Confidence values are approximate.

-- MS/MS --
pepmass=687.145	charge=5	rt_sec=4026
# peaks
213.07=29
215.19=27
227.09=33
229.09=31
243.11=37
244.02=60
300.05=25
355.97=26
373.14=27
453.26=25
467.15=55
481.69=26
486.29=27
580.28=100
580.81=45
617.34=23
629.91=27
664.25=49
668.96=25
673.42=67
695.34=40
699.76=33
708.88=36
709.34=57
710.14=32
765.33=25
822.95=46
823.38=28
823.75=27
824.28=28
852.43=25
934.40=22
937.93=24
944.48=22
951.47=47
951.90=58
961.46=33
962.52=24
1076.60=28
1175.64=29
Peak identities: b9++ (580.28), b11++ (673.42), b7++ (467.15), b16++ (951.47), b14++ (822.95), b12++ (708.88), y8 (961.46), y10 (1175.64), y9 (1076.60), y3-H2O (373.14), b10++ (629.91), b13++ (765.33), y8 isotope (962.52), y8-NH3 (944.48)
Candidate sequences:
* ERRDNYVPEVSALDQEIIEVDPDTKEMLK (high)
Modified residues: none
Calculated mass: 3430.6926 Da
Explained intensity: 40%
Backbone bonds with an ion: 11 of 28
From protein: Small ribosomal subunit protein eS17 (RPS17, P08708)
Residues: 79-107
Protein's organism: Homo sapiens
Order not shown by the fragments: E1-V7, P8-E9, Q15-E16, I17-E19, P22-K29

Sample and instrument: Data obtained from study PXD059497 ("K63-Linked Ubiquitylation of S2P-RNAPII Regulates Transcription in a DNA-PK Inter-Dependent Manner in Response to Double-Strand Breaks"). The sample comes from Homo sapiens. The sample: strain: U2OS; material: cell lysate immunoprecipitate; treatment: neocarzinostatin; time: 2 h; antibody: control IgG; extract: immunoprecipitation, on-bead digestion. Protein cleavage by trypsin. Fragment spectra were generated by HCD and measured on Orbitrap Fusion Lumos. Fragment m/z values are accurate only to about 0.5.